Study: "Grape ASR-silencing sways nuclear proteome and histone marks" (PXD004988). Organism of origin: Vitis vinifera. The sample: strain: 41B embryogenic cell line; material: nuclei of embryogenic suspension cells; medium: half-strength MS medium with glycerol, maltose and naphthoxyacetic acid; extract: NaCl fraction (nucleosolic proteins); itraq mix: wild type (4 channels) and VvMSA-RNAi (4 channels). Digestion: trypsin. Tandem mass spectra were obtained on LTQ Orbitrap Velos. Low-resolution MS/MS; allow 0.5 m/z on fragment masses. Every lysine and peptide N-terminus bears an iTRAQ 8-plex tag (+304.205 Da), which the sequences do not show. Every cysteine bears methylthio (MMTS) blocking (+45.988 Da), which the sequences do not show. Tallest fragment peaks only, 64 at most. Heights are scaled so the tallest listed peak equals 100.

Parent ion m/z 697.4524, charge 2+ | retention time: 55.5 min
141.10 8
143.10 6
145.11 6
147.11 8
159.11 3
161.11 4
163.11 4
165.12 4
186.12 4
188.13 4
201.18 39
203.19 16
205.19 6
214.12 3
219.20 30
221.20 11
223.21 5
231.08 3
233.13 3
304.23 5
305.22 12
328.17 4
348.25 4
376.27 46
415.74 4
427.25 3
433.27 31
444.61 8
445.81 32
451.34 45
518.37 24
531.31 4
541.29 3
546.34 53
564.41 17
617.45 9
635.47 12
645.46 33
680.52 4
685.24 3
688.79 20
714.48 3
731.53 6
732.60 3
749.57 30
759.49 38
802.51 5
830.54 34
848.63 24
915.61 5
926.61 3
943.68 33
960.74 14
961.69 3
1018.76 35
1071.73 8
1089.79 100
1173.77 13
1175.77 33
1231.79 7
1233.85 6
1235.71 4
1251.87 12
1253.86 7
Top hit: AGLVNALK [99%]
Molecular formula: C49[13C]14H112N16[15N]2O16 | Theoretical neutral mass: 1392.8914 Da | Precursor mass error: -0.8 ppm | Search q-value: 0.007 | Neutral mass: 1392.890 Da
Ion assignments: b3 546.34; b1 376.27; y1 451.34; b5 759.49; y7 1018.76; b6 830.54; b4 645.46; b7 943.68; b2 433.27; y4 749.57; a3 518.37; y5 848.63; parent-H2O++ 688.79; y2 564.41; y3 635.47; y3-H2O or a4 617.45; a7 915.61; a6 802.51; a1 348.25; b7-NH3 926.61